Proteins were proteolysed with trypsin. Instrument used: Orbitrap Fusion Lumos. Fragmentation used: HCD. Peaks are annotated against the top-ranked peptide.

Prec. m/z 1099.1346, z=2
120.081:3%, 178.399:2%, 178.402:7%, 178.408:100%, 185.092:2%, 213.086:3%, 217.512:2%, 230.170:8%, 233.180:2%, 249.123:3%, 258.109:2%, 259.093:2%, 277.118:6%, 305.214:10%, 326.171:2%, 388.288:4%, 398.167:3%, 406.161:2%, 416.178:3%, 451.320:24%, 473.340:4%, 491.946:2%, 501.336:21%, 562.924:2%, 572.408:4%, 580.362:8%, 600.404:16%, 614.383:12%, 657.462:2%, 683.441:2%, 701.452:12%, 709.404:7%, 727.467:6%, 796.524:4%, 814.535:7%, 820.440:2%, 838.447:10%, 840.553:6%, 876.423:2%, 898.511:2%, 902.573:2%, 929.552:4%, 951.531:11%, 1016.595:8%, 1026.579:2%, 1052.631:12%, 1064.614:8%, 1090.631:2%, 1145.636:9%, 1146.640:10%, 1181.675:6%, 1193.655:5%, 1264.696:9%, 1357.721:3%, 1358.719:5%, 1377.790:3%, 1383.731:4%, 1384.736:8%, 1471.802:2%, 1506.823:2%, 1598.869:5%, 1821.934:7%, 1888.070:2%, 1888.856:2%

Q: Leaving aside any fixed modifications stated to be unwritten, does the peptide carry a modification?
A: Yes, this peptide carries a TMTpro tag on the N-terminus and a TMTpro tag on K14.

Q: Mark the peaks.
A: y_1 451.320, y_2 614.383, y_3 727.467, y_4 840.553, y_6 1052.631, y_7 1181.675, y_9 1383.731, y_13^2+ 898.511, b_2 501.336, b_3 600.404, b_4 701.452, b_5 814.535, b_7 1016.595, b_8 1145.636, b_10 1357.721, b_4-18 683.441, b_5-18 796.524, a_2 473.340, a_3 572.408, PDI internal 326.171, tag ion 305.214, b_8 13C 1146.640

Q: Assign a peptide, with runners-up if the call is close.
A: [+304.2071]-PVVTISDEPDILYK[+304.2071] (very high, 99%)

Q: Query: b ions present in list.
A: b2, b3, b4, b5, b7, b8 and b10.

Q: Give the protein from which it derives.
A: Small ribosomal subunit protein uS10m (MRPS10, P82664), residues 61 to 74.

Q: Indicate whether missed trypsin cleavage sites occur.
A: None.